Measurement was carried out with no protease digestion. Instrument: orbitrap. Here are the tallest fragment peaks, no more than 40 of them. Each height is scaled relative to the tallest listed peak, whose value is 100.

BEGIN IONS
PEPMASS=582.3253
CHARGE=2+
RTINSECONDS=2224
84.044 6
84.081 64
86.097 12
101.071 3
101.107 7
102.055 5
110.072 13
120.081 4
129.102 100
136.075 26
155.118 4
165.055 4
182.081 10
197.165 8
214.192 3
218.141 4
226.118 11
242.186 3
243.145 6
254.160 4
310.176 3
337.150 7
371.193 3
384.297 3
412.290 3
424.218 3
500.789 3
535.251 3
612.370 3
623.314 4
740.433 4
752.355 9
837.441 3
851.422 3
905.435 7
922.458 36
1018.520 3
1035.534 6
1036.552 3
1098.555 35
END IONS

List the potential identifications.
KIAVEAQNKY
Confidence in the match: 0.99

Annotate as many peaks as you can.
y1 (182.08) | y2 (310.18) | y3 (424.22) | y5 (623.31) | y6 (752.36) | y7 (851.42) | y8 (922.46) | y9 (1035.53) | b2 (242.19) | b4 (412.29) | b6 (612.37) | b7 (740.43) | y4-NH3 (535.25) | y8-NH3 (905.44) | y9-NH3 (1018.52) | b8-NH3 (837.44) | a1 (101.11) | a2 (214.19) | a4 (384.30) | int(AVEA) (371.19) | immonium E-H2O (84.04) | immonium K-NH3 (84.08) | immonium L/I (86.10) | immonium Q (101.07) | immonium E (102.06) | immonium Y (136.08)

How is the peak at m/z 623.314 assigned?
The peak at m/z 623.314 comes from y5, that is, the last 5 residues (AQNKY), charge 1+.

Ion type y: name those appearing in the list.
y1, y2, y3, y5, y6, y7, y8 and y9.